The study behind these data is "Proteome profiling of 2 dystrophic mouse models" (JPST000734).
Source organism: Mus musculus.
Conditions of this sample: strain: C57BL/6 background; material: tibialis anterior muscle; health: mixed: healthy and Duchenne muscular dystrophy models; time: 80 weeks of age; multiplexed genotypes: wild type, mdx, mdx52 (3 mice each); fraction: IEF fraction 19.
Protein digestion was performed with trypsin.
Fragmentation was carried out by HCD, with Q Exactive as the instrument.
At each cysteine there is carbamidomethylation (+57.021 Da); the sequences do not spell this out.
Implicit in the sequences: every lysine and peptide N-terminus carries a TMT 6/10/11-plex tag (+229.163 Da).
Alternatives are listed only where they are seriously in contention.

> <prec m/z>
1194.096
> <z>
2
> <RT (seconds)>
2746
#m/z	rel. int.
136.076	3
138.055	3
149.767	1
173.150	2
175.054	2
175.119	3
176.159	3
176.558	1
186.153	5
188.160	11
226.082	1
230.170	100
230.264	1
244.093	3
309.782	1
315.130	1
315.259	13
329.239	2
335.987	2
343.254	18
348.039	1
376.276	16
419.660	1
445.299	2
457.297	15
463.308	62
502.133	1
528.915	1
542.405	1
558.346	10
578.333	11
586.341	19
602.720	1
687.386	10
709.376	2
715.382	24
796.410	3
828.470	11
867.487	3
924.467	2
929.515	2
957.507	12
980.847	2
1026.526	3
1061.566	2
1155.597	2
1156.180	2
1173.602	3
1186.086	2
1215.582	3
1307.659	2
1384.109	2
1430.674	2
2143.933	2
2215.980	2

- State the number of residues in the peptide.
  The peptide has 16 residues.

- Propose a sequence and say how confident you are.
  INEELESQYQQSMDSK
Match confidence: secure
Not ruled out: none close

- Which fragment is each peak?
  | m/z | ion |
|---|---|
| 230.170 | whole tag |
| 463.308 | y2 |
| 715.382 | b4 |
| 586.341 | b3 |
| 343.254 | b1 |
| 376.276 | y1 |
| 457.297 | b2 |
| 315.259 | a1 |
| 957.507 | b6 |
| 828.470 | b5 |
| 578.333 | y3 |
| 687.386 | a4 |
| 558.346 | a3 |
| 1215.582 | y8 |
| 244.093 | internal-NE |
| 796.410 | y5 |
| 136.076 | Y immonium |
| 1026.526 | b7-H2O |
| 1430.674 | y10 |
| 929.515 | a6 |
| 709.376 | y4 |
| 924.467 | y6 |
| 445.299 | y2-H2O |
| 226.082 | internal-NE-H2O |

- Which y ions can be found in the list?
  y1, y2, y3, y4, y5, y6, y8 and y10.